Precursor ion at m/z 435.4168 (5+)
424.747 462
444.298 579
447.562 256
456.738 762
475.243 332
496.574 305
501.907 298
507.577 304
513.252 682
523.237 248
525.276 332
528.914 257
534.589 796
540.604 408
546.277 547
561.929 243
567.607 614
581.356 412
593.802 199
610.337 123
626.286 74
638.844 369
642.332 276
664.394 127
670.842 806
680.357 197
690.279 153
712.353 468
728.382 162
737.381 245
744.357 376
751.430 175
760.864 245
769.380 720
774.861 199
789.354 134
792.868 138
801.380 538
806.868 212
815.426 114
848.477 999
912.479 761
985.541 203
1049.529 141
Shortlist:
  DLMIVNM[Oxidation]GPHHPSM[Oxidation]HGVLR (near certain, 98%)
Formula: C92H149N29O26S3
Monoisotopic mass: 2172.0391 Da
Mass error: +3.9 ppm
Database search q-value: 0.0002
Protein: NAD(P)H-quinone oxidoreductase subunit H, chloroplastic (ndhH, P56753)
Location: 9-27
Precursor neutral mass: 2172.048 Da
Residues whose order the peaks leave open: D1-I4, G16-R19
Assignments: y4 (444.30), y12+++ (447.56), y8++ (456.74), y13+++ (496.57), y9++ (525.28), y14+++ (534.59), y15+++ (567.61), y5 (581.36), y10++ (593.80), y12-CH4SO++ (638.84), y11++ (642.33), y6-CH4SO (664.39), y12++ (670.84), y6 (728.38), y13++ (744.36), y7-CH4SO (751.43), y14-CH4SO++ (769.38), y14-NH3++ (792.87), y14++ (801.38), y7 (815.43), y8-CH4SO (848.48), y8 (912.48), y9-CH4SO (985.54), y9 (1049.53)

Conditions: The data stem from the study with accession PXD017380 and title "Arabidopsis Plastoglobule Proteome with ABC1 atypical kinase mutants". Species: Arabidopsis thaliana. Experimental condition: strain: Col-0; time: 2.5 weeks growth; medium: soil, 16 hour photoperiod. Protein cleavage by trypsin. Measured on Q Exactive.